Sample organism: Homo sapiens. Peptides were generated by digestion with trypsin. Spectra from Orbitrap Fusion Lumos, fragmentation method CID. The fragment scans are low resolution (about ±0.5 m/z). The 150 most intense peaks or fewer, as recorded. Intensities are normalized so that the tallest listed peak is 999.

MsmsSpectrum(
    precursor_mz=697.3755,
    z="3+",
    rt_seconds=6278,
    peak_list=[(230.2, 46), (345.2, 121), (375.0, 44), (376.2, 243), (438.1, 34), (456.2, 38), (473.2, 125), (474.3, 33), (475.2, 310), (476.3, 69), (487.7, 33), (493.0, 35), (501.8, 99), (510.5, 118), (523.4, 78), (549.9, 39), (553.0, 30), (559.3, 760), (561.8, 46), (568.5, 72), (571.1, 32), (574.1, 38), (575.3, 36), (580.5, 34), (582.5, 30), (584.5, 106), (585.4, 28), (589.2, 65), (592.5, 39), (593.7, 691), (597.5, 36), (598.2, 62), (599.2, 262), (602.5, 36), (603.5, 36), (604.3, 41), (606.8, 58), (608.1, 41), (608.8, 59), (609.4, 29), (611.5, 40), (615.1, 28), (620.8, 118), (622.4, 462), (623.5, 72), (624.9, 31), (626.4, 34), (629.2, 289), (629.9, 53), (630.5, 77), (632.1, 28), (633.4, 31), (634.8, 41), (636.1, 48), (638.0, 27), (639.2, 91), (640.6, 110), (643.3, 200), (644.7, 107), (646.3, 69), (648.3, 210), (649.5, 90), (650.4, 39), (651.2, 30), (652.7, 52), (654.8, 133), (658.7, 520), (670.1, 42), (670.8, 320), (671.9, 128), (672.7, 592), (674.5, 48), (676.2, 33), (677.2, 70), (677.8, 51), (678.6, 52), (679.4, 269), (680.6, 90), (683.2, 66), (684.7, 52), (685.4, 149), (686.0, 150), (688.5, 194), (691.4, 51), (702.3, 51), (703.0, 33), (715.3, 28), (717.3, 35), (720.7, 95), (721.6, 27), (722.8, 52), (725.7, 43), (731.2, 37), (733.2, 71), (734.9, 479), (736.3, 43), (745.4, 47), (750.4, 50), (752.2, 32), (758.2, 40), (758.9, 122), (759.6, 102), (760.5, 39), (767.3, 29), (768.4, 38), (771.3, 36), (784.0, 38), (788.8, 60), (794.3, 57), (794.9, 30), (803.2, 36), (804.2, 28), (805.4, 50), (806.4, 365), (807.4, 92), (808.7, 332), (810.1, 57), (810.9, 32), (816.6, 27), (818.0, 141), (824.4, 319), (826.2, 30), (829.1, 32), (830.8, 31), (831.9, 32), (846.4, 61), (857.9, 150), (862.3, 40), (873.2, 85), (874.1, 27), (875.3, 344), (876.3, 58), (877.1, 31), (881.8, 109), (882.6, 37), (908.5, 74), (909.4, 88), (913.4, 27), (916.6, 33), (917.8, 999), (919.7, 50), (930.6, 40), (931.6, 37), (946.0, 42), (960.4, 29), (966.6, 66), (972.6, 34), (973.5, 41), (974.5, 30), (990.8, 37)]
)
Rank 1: [TMT6plex]-DMLGSLRDS[Phospho]ALFVK[TMT6plex]
Reliability: high
PTMs: a TMT 6/10/11-plex tag on the N-terminus, phosphorylation on S9 and a TMT 6/10/11-plex tag on K14
Elemental formula: C84[13C]8H155N20[15N]2O28PS
Calculated monoisotopic mass: 2089.1049 Da
Mass error: -0.1 ppm
Precursor neutral mass: 2089.105 Da
Residues whose order the peaks leave open: M2-L3, A10-L11
Fragment matches: b1 at 345.2, y1 at 376.2, y2 at 475.2, b7^2 at 501.8, b8^2 at 559.3, b3 at 589.2, b9-H3PO4^2 at 593.7, y3 at 622.4, y3+i at 623.5, b9^2 at 643.3, b4 at 646.3, y9^2 at 679.4, b11-H3PO4^2 at 686.0, b11^2 at 734.9, y12-H3PO4^2 at 758.9, y5 at 806.4, y5+i at 807.4, y13-H3PO4^2 at 824.4, b6 at 846.4, b13^2 at 857.9, y13^2 at 873.2, y6 at 973.5, y6+i at 974.5